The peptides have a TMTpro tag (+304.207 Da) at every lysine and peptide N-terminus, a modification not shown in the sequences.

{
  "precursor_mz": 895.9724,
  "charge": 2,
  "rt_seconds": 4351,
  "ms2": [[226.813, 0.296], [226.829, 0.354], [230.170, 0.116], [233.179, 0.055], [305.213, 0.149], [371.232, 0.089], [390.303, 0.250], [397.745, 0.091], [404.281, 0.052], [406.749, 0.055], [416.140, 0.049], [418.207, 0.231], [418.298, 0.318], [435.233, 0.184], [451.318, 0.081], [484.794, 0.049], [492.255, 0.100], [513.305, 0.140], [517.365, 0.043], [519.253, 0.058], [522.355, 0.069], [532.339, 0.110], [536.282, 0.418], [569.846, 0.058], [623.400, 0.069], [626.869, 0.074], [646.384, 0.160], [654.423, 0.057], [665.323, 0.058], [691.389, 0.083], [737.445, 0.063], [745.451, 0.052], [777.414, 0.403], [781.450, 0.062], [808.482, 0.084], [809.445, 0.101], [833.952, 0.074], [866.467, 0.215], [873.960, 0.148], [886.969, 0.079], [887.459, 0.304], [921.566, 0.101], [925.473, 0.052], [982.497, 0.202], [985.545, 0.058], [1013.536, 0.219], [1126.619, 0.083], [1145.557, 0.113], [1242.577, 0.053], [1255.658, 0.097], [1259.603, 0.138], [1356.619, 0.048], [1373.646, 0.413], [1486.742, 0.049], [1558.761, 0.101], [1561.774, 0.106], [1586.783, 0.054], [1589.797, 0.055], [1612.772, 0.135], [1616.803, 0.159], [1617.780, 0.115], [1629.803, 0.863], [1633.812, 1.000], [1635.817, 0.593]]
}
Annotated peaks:
mz,ion
305.21,whole tag
390.30,a1
418.21,y3-NH3
418.30,b1
435.23,y3
519.25,y4-NH3
532.34,b2
536.28,y4
646.38,b3
665.32,y5
781.45,a4
809.45,b4
866.47,b5
886.97,precursor-H2O++
887.46,precursor-NH3++
925.47,y7
982.50,y8
985.55,a6
1013.54,b6
1126.62,b7
1145.56,y9
1242.58,y10-NH3
1255.66,b8
1259.60,y10
1356.62,y11-NH3
1373.65,y11
What it could be: {"INNYGFIETPYR": "secure, 99%"}
Monoisotopic mass: 1789.9324 Da | Mass error: -1.2 ppm | Cleavages seen: 9 of 11 | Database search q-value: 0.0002 | Species: Bdellovibrio bacteriovorus | Measured neutral mass: 1789.930 Da | Order not fixed by the main ion series: P10-R12

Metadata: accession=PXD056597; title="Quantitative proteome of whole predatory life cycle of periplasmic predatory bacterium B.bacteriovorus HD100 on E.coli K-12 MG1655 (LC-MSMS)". Sample from Bdellovibrio bacteriovorus HD100. Recorded for this sample: strain: HD100 and K-12 MG1655; material: cell pellet; genotype: wild type; medium: Ca/HEPES buffer. Protease used: trypsin. Mass spectrometer: Orbitrap Fusion Lumos.